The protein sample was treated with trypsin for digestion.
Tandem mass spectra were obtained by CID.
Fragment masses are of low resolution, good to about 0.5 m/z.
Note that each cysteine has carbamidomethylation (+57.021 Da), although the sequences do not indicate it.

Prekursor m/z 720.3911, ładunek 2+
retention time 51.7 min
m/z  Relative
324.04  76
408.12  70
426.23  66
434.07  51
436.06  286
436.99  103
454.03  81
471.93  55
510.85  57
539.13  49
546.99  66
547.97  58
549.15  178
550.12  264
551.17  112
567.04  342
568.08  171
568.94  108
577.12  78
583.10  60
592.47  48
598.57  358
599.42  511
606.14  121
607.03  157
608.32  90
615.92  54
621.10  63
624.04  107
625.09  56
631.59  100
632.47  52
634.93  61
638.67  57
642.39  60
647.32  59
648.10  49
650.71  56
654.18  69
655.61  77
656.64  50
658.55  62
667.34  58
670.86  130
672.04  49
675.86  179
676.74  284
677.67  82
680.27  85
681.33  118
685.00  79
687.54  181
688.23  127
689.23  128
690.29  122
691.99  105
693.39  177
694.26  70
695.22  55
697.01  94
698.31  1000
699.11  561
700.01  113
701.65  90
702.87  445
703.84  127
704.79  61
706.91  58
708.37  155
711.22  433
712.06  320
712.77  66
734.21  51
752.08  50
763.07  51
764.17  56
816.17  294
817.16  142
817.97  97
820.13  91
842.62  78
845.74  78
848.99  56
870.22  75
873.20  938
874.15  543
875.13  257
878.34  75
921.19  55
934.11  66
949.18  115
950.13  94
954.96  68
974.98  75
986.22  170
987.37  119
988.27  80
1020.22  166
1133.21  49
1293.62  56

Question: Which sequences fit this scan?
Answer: {"ENPLLGPSSDALVK": "98%"}

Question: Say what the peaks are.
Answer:
816.17: y8
873.20: y9
986.22: y10
598.57: y12²⁺
454.03: b4
567.04: b5
624.04: b6
324.04: b3-NH3
436.06: b4-H2O
549.15: b5-H2O
606.14: b6-H2O
607.03: b6-NH3
878.34: b9-NH3
539.13: a5
550.12: b5-NH3 or y11²⁺
711.22: precursor-H2O²⁺
568.08: b5 13C
625.09: b6 13C
817.16: y8 13C
874.15: y9 13C
987.37: y10 13C

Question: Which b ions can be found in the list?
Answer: b4, b5 and b6.

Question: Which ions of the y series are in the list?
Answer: y8, y9, y10 and y12.

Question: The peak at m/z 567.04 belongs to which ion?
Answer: The identity of the m/z 567.04 peak is b5: the first 5 residues (ENPLL), charge 1+.

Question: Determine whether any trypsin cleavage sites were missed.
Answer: Zero missed sites.